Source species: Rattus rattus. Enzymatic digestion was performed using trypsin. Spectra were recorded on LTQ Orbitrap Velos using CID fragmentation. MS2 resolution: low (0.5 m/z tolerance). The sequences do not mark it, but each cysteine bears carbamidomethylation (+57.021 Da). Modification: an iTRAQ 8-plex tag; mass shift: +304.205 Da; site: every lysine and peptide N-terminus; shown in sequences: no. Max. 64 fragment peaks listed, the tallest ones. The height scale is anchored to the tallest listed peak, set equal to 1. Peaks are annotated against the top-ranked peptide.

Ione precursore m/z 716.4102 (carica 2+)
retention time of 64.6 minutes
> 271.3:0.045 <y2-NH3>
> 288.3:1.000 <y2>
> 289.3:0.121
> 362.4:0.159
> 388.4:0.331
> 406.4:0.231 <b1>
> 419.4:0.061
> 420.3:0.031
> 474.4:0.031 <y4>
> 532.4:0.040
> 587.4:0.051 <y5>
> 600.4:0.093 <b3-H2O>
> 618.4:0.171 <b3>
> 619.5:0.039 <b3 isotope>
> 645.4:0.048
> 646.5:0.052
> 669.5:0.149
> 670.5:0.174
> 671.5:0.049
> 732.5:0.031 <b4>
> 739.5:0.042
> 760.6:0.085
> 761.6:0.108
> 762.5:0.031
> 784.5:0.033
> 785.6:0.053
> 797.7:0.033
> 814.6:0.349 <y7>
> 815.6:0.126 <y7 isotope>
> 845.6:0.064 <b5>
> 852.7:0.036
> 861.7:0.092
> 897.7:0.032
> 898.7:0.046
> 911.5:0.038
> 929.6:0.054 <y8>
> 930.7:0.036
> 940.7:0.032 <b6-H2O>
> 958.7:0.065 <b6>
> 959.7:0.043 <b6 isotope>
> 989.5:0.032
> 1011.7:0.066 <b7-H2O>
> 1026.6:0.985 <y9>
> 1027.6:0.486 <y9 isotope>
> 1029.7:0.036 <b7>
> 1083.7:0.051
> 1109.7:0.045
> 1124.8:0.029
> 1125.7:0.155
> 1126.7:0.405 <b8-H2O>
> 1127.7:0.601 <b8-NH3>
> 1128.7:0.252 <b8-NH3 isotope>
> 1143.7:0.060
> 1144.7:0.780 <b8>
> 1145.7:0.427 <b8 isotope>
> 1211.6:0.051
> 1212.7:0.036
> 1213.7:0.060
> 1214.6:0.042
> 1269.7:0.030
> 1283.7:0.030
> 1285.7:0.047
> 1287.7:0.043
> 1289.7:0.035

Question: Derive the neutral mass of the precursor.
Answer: In daltons, 1430.806, from (m/z − 1.00728) × 2.

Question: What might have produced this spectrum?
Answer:
1. TPDNLIADIR 99%